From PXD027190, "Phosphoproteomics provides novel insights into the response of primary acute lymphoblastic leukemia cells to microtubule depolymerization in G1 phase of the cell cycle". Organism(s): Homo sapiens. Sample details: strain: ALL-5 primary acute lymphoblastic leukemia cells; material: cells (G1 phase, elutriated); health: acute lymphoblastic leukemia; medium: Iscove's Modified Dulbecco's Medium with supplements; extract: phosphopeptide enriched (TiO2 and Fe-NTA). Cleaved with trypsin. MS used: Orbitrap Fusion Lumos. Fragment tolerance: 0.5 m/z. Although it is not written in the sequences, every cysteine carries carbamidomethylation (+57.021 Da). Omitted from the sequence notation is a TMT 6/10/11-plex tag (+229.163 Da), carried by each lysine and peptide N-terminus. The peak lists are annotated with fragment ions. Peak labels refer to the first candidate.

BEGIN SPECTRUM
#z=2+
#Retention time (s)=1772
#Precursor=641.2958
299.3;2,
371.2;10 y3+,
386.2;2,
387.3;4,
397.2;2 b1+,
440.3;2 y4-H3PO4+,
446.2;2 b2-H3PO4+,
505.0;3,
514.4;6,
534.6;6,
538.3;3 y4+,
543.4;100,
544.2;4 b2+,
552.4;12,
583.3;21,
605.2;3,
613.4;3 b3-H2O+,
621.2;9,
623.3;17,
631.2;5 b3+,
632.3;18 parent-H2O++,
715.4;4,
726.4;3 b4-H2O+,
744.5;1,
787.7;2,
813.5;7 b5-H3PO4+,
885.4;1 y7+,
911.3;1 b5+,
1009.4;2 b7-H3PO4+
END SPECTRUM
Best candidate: S(+79.97)FSIS(+79.97)PVR (99%)
Modified residues: phosphorylation on S1 and phosphorylation on S5
Molecular formula: C48[13C]4H87N12[15N]O20P2
Error: +0.0 ppm
Explained intensity: 25%
Cleavages seen: 5 of 7
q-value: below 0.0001
Protein: Protein SON (SON, P18583)
Residues: 2009-2016
Protein's organism: Homo sapiens
Order not fixed by the main ion series: P6-R8